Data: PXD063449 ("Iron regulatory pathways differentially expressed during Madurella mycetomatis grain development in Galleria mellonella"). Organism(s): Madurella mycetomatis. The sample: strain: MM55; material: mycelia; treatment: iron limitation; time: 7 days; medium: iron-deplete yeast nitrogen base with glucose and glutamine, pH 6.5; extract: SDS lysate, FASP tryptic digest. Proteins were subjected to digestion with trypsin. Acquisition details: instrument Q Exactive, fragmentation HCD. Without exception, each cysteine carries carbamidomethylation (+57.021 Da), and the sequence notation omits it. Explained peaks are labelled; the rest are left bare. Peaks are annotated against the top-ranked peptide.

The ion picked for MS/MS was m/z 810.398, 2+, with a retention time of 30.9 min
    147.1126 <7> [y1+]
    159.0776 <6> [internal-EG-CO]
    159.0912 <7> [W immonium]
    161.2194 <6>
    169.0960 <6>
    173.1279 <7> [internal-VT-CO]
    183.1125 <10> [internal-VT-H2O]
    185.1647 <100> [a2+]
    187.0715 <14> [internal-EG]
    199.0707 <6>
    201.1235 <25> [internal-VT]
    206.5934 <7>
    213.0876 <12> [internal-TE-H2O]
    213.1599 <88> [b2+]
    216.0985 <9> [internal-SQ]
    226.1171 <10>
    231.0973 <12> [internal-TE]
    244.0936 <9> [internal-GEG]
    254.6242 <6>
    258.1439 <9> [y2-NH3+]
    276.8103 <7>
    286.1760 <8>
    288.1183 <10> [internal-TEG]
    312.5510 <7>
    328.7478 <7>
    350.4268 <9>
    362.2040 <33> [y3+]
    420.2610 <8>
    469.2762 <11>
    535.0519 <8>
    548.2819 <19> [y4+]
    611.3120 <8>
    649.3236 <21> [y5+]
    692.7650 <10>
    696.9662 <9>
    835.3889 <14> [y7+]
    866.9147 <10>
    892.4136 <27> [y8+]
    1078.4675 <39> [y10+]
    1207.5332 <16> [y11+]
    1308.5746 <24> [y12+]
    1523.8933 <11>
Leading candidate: VIVTEGEGGETWSQK (99%)
Chemical formula: C70H110N18O26
Theoretical neutral mass: 1618.7839 Da
Explained intensity: 77%
Bond coverage: 10 of 14
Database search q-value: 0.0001
Measured neutral mass: 1618.781 Da